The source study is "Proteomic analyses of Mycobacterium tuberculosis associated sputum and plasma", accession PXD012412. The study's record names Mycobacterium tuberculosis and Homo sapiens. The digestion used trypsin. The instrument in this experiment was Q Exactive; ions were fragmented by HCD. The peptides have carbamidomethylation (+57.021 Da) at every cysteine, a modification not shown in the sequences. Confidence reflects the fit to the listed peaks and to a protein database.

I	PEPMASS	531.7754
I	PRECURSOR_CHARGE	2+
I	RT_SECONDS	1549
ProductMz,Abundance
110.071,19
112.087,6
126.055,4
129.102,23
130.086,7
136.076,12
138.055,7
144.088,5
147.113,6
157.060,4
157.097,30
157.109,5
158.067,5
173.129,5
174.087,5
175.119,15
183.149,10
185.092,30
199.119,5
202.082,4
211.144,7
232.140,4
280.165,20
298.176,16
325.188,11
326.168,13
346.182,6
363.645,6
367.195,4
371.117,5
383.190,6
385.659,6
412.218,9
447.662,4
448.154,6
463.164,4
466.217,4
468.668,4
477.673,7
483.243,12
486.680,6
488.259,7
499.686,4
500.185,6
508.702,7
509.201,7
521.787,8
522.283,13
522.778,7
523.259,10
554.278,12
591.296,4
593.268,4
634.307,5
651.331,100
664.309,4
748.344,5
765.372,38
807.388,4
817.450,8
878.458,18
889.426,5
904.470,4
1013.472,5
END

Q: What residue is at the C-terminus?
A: Arginine, written R.

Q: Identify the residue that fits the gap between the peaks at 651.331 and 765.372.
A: For a gap of 114.041, the match is asparagine (N), with residue mass 114.043.

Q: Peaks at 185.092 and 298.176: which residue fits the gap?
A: Gap 113.084: leucine or isoleucine (L/I), residue mass 113.084.

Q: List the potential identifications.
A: SPLNPAHNGR (confidence 99%)

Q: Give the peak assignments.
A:
imm. H: 110.071
imm. R-NH3: 112.087
a2: 157.097
y1-H2O: 157.109
y1: 175.119
int. PL-CO: 183.149
b2: 185.092
int. PL: 211.144
y2: 232.140
b3-H2O: 280.165
b3: 298.176
int. PLN: 325.188
y6²⁺: 326.168
y3: 346.182
y7²⁺: 383.190
b4: 412.218
y4-NH3: 466.217
y4: 483.243
y9²⁺: 488.259
p-NH3²⁺: 523.259
y5: 554.278
y6-NH3: 634.307
y6: 651.331
y7-NH3: 748.344
y7: 765.372
y8: 878.458

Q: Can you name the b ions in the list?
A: b2, b3 and b4.

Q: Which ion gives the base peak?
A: The ion y6 gives the peak at m/z 651.331; it corresponds to the last 6 residues (PAHNGR), charge 1+.

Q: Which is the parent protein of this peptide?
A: Mucin-5B (MUC5B, Q9HC84, Homo sapiens), residues 66 to 75.

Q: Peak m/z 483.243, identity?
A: The peak at m/z 483.243 is y4: the last 4 residues (HNGR), charge 1+.